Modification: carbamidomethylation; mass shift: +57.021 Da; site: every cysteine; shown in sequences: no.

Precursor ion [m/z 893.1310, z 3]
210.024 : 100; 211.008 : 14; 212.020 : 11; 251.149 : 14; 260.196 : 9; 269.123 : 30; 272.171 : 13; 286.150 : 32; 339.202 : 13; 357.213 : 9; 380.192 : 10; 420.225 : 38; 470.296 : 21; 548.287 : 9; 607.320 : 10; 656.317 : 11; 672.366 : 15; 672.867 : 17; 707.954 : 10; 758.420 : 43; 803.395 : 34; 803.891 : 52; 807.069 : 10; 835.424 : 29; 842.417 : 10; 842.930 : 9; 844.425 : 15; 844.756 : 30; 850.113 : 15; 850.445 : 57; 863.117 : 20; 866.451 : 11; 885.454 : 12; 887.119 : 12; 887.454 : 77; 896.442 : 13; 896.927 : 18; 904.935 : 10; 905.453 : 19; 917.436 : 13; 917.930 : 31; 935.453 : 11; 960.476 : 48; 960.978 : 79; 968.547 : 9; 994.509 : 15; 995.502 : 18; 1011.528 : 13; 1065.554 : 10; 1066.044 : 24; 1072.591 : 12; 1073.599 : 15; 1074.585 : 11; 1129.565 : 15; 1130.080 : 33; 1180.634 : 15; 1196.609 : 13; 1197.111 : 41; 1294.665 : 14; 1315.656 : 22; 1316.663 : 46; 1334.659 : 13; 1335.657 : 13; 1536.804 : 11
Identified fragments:
260.196  y2
420.225  y3
548.287  y4
758.420  y6
1072.591  y8
672.366  y10++
1011.528  y16++
1196.609  y19++
850.113  y20+++
286.150  b2
656.317  b5
866.451  b7
994.509  b8
1334.659  b11
803.395  b13++
960.476  b15++
1065.554  b17++
1129.565  b18++
269.123  b2-NH3
887.119  precursor-H2O+++
887.454  precursor-NH3+++
339.202  internal PLQ
672.867  y10++ isotope
803.891  b13++ isotope
960.978  b15++ isotope
1073.599  y8 isotope
1335.657  b11 isotope
Top candidate: ERPLCPLQPQN[+0.9840]RDWKPLQCLK
Confidence: 95%
Modified residues: deamidation on N11
Chemical formula: C117H189N35O33S2
Calculated mass: 2676.3628 Da
Precursor mass error: +3.1 ppm
Bond coverage: 11 of 20

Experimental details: The study's record names Homo sapiens and Mus musculus. Protein digestion was performed with trypsin. Run on Q Exactive.